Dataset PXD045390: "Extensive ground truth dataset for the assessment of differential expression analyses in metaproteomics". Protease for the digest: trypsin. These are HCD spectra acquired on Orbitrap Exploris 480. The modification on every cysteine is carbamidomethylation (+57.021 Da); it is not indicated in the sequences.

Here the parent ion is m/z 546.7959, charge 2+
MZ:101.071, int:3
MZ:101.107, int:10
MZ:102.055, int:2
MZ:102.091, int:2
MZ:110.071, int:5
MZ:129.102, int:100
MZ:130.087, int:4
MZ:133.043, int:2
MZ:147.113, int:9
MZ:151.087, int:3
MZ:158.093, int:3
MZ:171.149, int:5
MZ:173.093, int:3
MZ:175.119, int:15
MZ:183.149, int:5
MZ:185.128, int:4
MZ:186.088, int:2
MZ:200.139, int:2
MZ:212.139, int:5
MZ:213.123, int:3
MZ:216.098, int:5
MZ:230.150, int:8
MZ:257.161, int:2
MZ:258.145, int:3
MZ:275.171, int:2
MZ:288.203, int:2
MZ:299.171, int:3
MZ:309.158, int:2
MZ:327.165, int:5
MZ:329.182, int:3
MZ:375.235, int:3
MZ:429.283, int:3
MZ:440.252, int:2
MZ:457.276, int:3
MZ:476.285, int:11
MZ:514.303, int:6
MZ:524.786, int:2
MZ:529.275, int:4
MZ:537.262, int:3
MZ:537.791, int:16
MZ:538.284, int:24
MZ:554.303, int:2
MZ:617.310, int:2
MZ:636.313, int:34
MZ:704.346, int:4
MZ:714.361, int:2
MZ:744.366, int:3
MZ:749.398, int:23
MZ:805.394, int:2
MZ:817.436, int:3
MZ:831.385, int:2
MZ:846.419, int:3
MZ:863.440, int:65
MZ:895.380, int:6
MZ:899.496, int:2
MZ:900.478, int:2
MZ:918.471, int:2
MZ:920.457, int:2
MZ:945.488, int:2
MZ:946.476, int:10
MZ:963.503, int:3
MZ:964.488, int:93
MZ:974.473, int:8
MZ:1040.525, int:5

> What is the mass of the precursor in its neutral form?
It comes to 1091.577 Da, via (m/z − 1.00728) × 2.

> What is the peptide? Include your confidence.
KTNLCTSIR
Confidence: 0.99

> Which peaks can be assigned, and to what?
175.119: y(1)+ +R; 288.203: y(2)+ +I; 375.235: y(3)+ +S; 476.285: y(4)+ +T; 636.313: y(5)+ +C; 749.398: y(6)+ +L; 863.440: y(7)+ +N; 964.488: y(8)+ +T; 230.150: b(2)+ +KT; 457.276: b(4)+ +NL; 617.310: b(5)+ +C; 309.158: b(5)++; 805.394: b(7)+ +TS; 918.471: b(8)+ +I; 158.093: y(1)-NH3+; 846.419: y(7)-NH3+; 946.476: y(8)-H2O+; 212.139: b(2)-H2O+; 213.123: b(2)-NH3+; 327.165: b(3)-NH3+; 440.252: b(4)-NH3+; 101.107: a(1)+; 429.283: a(4)+; 537.791: precursor-H2O++; 538.284: precursor-NH3++; 216.098: internal TN; 329.182: internal TNL; 133.043: immonium C(cam)

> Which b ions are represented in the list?
b2, b4, b5, b7 and b8.

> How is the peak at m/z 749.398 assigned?
The peak at m/z 749.398 comes from y(6)+, that is, the last 6 residues (LCTSIR), charge 1+.

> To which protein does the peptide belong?
S-(hydroxymethyl)glutathione dehydrogenase (adhI, Q1M3U1, Rhizobium johnstonii), residues 102 to 110; the same sequence is also encoded elsewhere (other genes: 21).

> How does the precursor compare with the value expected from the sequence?
Using the theoretical m/z of 546.7951, one obtains an error of +1.4 ppm.